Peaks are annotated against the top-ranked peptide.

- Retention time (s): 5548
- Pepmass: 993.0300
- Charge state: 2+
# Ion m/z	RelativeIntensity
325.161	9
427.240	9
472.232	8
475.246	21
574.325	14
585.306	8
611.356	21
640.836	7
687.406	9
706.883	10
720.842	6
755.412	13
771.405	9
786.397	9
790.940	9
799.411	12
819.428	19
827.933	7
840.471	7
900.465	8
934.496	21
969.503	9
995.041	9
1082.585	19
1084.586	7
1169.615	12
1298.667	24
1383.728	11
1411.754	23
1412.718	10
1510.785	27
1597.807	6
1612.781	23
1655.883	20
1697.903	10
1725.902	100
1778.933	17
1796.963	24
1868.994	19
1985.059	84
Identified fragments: 475.246: y6, 574.325: y7, 687.406: y8, 427.240: b4, 611.356: b6, 840.471: b8, 969.503: b9, 1082.585: b10, 1169.615: b11, 585.306: b11++, 1298.667: b12, 1411.754: b13, 827.933: b16++, 1725.902: b17, 1796.963: b18, 934.496: b19++, 640.836: b12-H2O++, 819.428: b16-NH3++, 1778.933: b18-H2O, 1697.903: a17, 1985.059: precursor
Best hit: ARQAAITQEISEIVSGAAAV (confidence 0.99)
Mods: none
Precursor error: -6.8 ppm
Intensity explained: 67%
Neutral mass: 1984.045 Da

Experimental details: The digesting enzyme was trypsin. Data were collected on timsTOF Pro.